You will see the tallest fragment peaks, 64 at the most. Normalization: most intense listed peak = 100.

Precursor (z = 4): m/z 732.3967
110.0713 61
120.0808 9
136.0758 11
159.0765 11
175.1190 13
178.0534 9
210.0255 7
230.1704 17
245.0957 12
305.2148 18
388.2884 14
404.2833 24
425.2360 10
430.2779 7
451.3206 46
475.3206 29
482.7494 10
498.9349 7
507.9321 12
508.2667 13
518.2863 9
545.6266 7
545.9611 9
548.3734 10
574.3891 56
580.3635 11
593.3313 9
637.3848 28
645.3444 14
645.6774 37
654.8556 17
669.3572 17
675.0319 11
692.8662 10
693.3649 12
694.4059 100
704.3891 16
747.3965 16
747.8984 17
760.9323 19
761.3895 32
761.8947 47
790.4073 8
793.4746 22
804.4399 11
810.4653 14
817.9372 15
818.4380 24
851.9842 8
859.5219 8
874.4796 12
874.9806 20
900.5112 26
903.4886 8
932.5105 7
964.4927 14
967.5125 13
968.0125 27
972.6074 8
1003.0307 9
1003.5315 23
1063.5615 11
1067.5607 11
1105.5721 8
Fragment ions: y1 +R 175.1190, y4 +LAA 430.2779, y9^2 654.8556, y10^2 +V 704.3891, y11^2 +L 760.9323, y12^2 +V 810.4653, y14^2 +PM[Oxidation] 932.5105, b5^2 425.2360, b6 +D 964.4927, b6^2 482.7494, b7 +V 1063.5615, y13-H2O^2 874.9806, y14-CH4SO^2 900.5112, cleaved tag 305.2148
Peptide call: VK[TMTpro]DSDDVPM[Oxidation]VLVGNK[TMTpro]C[Carbamidomethyl]DLAAR
How sure: probable
Could also be: VK[TMTpro]DSDDVP[Oxidation]MVLVGNK[TMTpro]C[Carbamidomethyl]DLAAR - outside chance
Too few site-determining ions to place the modification firmly.
Modified residues: a TMTpro tag on K2, oxidation on M9, a TMTpro tag on K15 and carbamidomethylation on C16 | Elemental formula: C112[13C]14H214N30[15N]4O40S2 | Mass error: +1.0 ppm | Intensity explained: 17% | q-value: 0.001 | Observed mass: 2925.558 Da | Residues whose order the peaks leave open: V1-D5, P8-M9, G13-D17, L18-A20

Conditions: Organisms in this study: Acyrthosiphon pisum and Mus musculus. Sample details: material: tissue membrane protein fraction (pooled TMT mix of six tissues); tmt channels: kidney, heart, brain, liver, brown adipose tissue, white adipose tissue (2 replicates each), tissue mixture; extract: SDC-ACE enriched de-palmitoylated peptides; method: TMTpro labelling, high pH RP fractionation, Orbitrap Exploris 480, HCD; fraction: high pH fraction 05. Protein cleavage by trypsin. MS2 fragmentation method: HCD.